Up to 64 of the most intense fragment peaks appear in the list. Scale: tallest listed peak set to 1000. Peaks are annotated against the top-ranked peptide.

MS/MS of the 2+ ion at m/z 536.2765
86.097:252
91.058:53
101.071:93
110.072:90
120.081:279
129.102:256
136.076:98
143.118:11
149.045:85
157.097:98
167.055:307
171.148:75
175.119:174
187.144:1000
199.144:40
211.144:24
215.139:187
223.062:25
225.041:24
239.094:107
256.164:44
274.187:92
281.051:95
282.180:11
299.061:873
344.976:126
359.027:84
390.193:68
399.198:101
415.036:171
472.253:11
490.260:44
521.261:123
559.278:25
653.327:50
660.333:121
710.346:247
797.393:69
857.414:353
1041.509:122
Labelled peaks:
  175.12 y1 +R
  274.19 y2 +V
  490.26 y4 +SE
  653.33 y5 +Y
  710.35 y6 +G
  857.41 y7 +F
  215.14 b2 +TL
  472.25 y4-H2O
  187.14 a2
  86.10 imm(L/I)
  120.08 imm(F)
  136.08 imm(Y)
Putative peptide: TLFGYSEVR
Est. probability: 99%
Other contenders: none
Mods: none
Elemental formula: C49H74N12O15
Calculated mass: 1070.5397 Da
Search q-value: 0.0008
Protein: Endoplasmin homolog (LMXM_08_29_0760, E9AM02)
Residues: 605-613
Species: Leishmania mexicana
Measured neutral mass: 1070.538 Da
Order not shown by the fragments: T1-L2, S6-E7

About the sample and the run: The biological source of the sample is Leishmania mexicana MHOM/GT/2001/U1103. Sample details: run type: fraction series; time: promastigote stage; material: deflagellated cell bodies; extract: detergent-soluble (1% octylglucoside supernatant); fraction: gel slice 3. Proteolytic enzyme: trypsin. Measurements were performed with Q Exactive as the instrument.